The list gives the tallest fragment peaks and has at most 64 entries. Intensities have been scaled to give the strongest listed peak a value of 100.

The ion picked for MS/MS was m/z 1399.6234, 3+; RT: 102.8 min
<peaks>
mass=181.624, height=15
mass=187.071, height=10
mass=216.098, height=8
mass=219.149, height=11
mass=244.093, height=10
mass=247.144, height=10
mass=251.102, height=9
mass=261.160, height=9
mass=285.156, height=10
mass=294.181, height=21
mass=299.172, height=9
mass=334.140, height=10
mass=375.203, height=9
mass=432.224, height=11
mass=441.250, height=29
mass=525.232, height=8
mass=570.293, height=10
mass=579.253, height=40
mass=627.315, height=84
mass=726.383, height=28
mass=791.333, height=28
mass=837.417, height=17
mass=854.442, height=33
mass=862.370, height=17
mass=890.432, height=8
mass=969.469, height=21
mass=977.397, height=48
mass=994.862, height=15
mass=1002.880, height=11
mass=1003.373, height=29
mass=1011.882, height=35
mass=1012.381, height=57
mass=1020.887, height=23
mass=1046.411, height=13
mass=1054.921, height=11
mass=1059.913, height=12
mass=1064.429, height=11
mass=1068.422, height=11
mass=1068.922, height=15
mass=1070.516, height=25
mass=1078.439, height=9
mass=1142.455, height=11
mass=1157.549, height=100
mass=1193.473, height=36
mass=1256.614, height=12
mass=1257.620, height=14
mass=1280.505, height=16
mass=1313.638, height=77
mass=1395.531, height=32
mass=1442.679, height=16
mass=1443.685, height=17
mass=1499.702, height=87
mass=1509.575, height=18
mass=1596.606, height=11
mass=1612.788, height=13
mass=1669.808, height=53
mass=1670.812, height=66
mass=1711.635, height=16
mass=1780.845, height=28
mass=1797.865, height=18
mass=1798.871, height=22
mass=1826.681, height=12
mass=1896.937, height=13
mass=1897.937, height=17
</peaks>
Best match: DYGSRPDADSESDNSDNNTIFVQGLGEGVSTDQVGEFFK
Chance of being right: 99%
Competing matches: nothing close
Modifications: none
Calculated mass: 4195.8366 Da
Precursor error: +2.8 ppm
Matched intensity: 92%
Bonds covered: 29 of 38
Fragment annotation:
- 187.071: int(DA)
- 216.098: int(NT)
- 219.149: int(FV-CO)
- 244.093: int(DQ)
- 247.144: int(FV)
- 251.102: a2
- 261.160: int(IF)
- 285.156: int(VQG)
- 294.181: y2
- 299.172: int(QGL)
- 334.140: int(GEF)
- 375.203: int(FVQ)
- 432.224: int(FVQG)
- 441.250: y3
- 570.293: y4
- 579.253: b5
- 627.315: y5
- 726.383: y6
- 791.333: b7
- 837.417: y7-NH3
- 854.442: y7
- 862.370: b8
- 890.432: y17-H2O(2+)
- 969.469: y8
- 977.397: b9
- 1011.882: b19-H2O(2+)
- 1012.381: b19-NH3(2+)
- 1020.887: b19(2+)
- 1046.411: b10-H2O
- 1064.429: b10
- 1068.422: b20-H2O(2+)
- 1068.922: b20-NH3(2+)
- 1070.516: y9
- 1142.455: b21-NH3(2+)
- 1157.549: y10
- 1193.473: b11
- 1256.614: y11
- 1257.620: y11 13C
- 1280.505: b12
- 1313.638: y12
- 1395.531: b13
- 1442.679: y13
- 1443.685: y13 13C
- 1499.702: y14
- 1509.575: b14
- 1596.606: b15
- 1612.788: y15
- 1669.808: y16
- 1670.812: y16 13C
- 1711.635: b16
- 1780.845: y17-NH3
- 1797.865: y17
- 1798.871: y17 13C
- 1896.937: y18
- 1897.937: y18 13C

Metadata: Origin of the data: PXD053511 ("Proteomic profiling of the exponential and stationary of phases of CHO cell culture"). Biological source: Cricetulus griseus. The digest was prepared with trypsin. Fragmentation by HCD; spectra measured on Orbitrap Eclipse.